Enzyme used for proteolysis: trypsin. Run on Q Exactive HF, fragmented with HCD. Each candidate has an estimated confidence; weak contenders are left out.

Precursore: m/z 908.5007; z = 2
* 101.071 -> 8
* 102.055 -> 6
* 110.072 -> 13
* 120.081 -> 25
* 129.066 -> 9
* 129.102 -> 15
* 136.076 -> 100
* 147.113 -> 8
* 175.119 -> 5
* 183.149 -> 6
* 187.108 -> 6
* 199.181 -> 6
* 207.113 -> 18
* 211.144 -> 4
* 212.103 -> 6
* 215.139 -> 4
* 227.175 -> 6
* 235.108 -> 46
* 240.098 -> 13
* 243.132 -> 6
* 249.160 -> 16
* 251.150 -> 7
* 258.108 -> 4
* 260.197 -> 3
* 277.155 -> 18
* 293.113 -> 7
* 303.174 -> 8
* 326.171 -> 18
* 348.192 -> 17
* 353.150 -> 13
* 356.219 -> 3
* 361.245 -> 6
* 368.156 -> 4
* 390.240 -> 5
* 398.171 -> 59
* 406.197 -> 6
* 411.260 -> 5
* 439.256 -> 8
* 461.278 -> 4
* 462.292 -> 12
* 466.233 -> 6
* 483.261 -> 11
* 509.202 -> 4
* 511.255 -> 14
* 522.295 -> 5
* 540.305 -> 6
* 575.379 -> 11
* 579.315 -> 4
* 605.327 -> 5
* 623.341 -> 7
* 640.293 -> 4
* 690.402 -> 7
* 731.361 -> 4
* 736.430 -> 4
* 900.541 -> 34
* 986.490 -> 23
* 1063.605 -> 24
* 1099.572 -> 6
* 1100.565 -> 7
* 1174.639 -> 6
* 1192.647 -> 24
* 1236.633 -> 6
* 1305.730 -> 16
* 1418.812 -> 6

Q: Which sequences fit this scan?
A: YAYLIEYPIDLTTIK
ID confidence: confident, 99%
Also possible: none

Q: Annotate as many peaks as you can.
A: immonium E 102.055, y1-H2O+ 129.102, immonium Y 136.076, y1+ 147.113, int(PI-CO) 183.149, int(LI-CO) 199.181, a2+ 207.113, int(PI) 211.144, int(LT) 215.139, int(LI) 227.175, b2+ 235.108, int(IE) 243.132, int(YL-CO) 249.160, y2+ 260.197, int(YL) 277.155, int(EY) 293.113, int(PID) 326.171, int(AYL) 348.192, int(LIE) 356.219, y3+ 361.245, int(YLI) 390.240, b3+ 398.171, int(IEY) 406.197, int(PIDL) 439.256, int(AYLI) 461.278, y4+ 462.292, a4+ 483.261, b4+ 511.255, int(PIDLT) 540.305, y5+ 575.379, y6+ 690.402, y8+ 900.541, y9+ 1063.605, y10-H2O+ 1174.639, y10+ 1192.647, y11+ 1305.730, y12+ 1418.812

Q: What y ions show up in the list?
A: y1, y2, y3, y4, y5, y6, y8, y9, y10, y11 and y12.

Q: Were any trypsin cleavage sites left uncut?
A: None.